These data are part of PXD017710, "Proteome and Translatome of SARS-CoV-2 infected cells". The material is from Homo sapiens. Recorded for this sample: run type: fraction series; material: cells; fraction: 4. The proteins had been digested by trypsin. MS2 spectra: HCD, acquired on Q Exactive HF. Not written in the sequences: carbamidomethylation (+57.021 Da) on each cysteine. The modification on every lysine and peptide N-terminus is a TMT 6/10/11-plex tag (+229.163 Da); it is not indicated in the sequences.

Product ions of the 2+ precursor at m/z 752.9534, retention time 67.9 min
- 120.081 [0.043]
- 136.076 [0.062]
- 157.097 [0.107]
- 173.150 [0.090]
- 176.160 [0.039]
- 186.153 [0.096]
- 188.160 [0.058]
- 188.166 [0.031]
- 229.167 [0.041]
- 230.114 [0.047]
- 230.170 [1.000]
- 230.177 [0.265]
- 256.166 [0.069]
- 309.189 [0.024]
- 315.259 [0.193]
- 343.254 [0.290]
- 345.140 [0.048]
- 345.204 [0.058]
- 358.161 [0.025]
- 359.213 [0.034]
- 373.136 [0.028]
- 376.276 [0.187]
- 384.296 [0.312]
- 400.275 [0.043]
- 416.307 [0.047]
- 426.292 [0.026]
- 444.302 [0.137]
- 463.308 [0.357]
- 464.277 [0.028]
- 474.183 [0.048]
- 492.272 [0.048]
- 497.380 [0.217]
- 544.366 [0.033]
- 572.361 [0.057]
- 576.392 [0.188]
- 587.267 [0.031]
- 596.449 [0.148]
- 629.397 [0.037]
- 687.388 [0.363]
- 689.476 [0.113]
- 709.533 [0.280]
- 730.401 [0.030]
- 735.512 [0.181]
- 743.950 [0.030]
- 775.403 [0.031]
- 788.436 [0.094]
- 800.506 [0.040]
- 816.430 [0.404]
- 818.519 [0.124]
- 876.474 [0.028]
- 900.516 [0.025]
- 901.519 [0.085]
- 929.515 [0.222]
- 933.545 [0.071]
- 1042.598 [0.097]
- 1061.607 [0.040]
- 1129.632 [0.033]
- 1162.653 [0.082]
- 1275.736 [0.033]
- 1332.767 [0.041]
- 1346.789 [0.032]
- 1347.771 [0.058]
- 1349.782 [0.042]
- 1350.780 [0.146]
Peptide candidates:
  LTQDEIISK (prob. 0.99)
Formula: C61[13C]8H119N13[15N]2O21
Monoisotopic mass: 1503.8914 Da
Mass error: +0.6 ppm
Matched intensity: 62%
Source protein: Kinesin light chain 1 (KLC1, Q07866)
Protein positions: 19-27
Species: Homo sapiens
Measured neutral mass: 1503.892 Da
Order not fixed by the main ion series: none
Peak assignments:
- 120.081 [0.043] [unknown]
- 136.076 [0.062] [unknown]
- 157.097 [0.107] [unknown]
- 173.150 [0.090] [unknown]
- 176.160 [0.039] [unknown]
- 186.153 [0.096] [unknown]
- 188.160 [0.058] [unknown]
- 188.166 [0.031] [unknown]
- 229.167 [0.041] [unknown]
- 230.114 [0.047] [TQ internal]
- 230.170 [1.000] [intact tag]
- 230.177 [0.265] [unknown]
- 256.166 [0.069] [unknown]
- 309.189 [0.024] [unknown]
- 315.259 [0.193] [a1]
- 343.254 [0.290] [b1]
- 345.140 [0.048] [TQD internal]
- 345.204 [0.058] [unknown]
- 358.161 [0.025] [DEI internal]
- 359.213 [0.034] [unknown]
- 373.136 [0.028] [QDE internal]
- 376.276 [0.187] [y1]
- 384.296 [0.312] [unknown]
- 400.275 [0.043] [unknown]
- 416.307 [0.047] [a2]
- 426.292 [0.026] [b2-H2O]
- 444.302 [0.137] [b2]
- 463.308 [0.357] [y2]
- 464.277 [0.028] [unknown]
- 474.183 [0.048] [TQDE internal]
- 492.272 [0.048] [unknown]
- 497.380 [0.217] [unknown]
- 544.366 [0.033] [a3]
- 572.361 [0.057] [b3]
- 576.392 [0.188] [y3]
- 587.267 [0.031] [unknown]
- 596.449 [0.148] [unknown]
- 629.397 [0.037] [unknown]
- 687.388 [0.363] [b4]
- 689.476 [0.113] [y4]
- 709.533 [0.280] [unknown]
- 730.401 [0.030] [unknown]
- 735.512 [0.181] [unknown]
- 743.950 [0.030] [precursor-H2O^2]
- 775.403 [0.031] [unknown]
- 788.436 [0.094] [a5]
- 800.506 [0.040] [y5-H2O]
- 816.430 [0.404] [b5]
- 818.519 [0.124] [y5]
- 876.474 [0.028] [unknown]
- 900.516 [0.025] [unknown]
- 901.519 [0.085] [a6]
- 929.515 [0.222] [b6]
- 933.545 [0.071] [y6]
- 1042.598 [0.097] [b7]
- 1061.607 [0.040] [y7]
- 1129.632 [0.033] [b8]
- 1162.653 [0.082] [y8]
- 1275.736 [0.033] [unknown]
- 1332.767 [0.041] [unknown]
- 1346.789 [0.032] [unknown]
- 1347.771 [0.058] [unknown]
- 1349.782 [0.042] [unknown]
- 1350.780 [0.146] [unknown]